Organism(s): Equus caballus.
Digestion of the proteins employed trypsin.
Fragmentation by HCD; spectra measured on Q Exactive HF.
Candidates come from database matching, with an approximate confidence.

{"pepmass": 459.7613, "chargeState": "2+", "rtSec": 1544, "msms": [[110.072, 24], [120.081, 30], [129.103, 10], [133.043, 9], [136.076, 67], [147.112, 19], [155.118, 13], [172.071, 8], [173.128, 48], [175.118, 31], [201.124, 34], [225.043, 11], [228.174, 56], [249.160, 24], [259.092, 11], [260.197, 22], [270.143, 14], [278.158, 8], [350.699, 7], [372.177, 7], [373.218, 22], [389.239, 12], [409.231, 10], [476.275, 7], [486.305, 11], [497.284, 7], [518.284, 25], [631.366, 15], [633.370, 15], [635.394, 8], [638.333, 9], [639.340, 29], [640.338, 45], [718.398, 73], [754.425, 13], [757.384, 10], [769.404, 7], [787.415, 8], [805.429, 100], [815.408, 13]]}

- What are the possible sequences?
  - LSSIEELK | very strong, 99%

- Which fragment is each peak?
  {"y1-H2O+": 129.103, "y1+": 147.112, "a2+": 173.128, "b2+": 201.124, "internal EE": 259.092, "y2+": 260.197, "b3-H2O+": 270.143, "y6-H2O++": 350.699, "internal IEE": 372.177, "y3+": 389.239, "y4+": 518.284, "y5+": 631.366, "y6+": 718.398, "y7-H2O+": 787.415, "y7+": 805.429}

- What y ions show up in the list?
  y1, y2, y3, y4, y5, y6 and y7.

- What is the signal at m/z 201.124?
  You are looking at b2+ at m/z 201.124, which corresponds to the first 2 residues (LS), charge 1+.